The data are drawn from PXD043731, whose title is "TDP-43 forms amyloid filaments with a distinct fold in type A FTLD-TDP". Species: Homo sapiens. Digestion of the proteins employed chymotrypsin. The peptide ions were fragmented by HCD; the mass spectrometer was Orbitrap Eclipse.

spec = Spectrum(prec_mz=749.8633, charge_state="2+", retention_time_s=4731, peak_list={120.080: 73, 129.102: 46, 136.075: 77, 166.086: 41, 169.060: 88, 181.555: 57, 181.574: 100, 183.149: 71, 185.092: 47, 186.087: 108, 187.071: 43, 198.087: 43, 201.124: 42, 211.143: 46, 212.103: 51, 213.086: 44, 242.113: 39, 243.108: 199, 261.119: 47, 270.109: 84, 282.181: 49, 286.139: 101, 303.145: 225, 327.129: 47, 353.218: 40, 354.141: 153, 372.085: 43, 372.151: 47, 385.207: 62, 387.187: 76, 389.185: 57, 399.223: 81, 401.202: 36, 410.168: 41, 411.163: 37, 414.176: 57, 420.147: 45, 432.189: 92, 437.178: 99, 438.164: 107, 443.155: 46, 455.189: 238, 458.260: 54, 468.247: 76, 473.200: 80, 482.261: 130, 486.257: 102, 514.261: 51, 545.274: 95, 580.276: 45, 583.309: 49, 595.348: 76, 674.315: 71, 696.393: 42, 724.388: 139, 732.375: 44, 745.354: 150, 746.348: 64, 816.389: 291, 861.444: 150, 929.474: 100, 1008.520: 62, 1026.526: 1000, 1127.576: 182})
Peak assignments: 166.09 y1 +F, 303.15 y2 +H, 432.19 y3 +E, 545.27 y4 +I, 674.32 y5 +E, 745.35 y6 +A, 816.39 y7 +A, 929.47 y8 +I, 1026.53 y9 +P, 1127.58 y10 +T, 187.07 b2 +EG, 372.15 b4 +GQ, 473.20 b5 +T, 414.18 y3-H2O, 1008.52 y9-H2O, 169.06 b2-H2O, 354.14 b4-H2O, 455.19 b5-H2O, 183.15 internal-PI-CO, 186.09 internal-GQ, 211.14 internal-PI, 243.11 internal-GGQ, 282.18 internal-PIA, 353.22 internal-PIAA, 385.21 internal-IAAE, 482.26 internal-PIAAE, 595.35 internal-PIAAEI, 120.08 immonium F
Suggested sequence: EGGQTPIAAEIEHF (near certain, 99%)
PTMs: none
Chemical formula: C66H99N17O23
Calculated mass: 1497.7100 Da
Error: +1.4 ppm
Bond coverage: 11 of 13
Protein match: Sodium/potassium-transporting ATPase subunit alpha-1 (ATP1A1, P05023)
Position in protein: 278-291
Organism: Homo sapiens
Precursor neutral mass: 1497.712 Da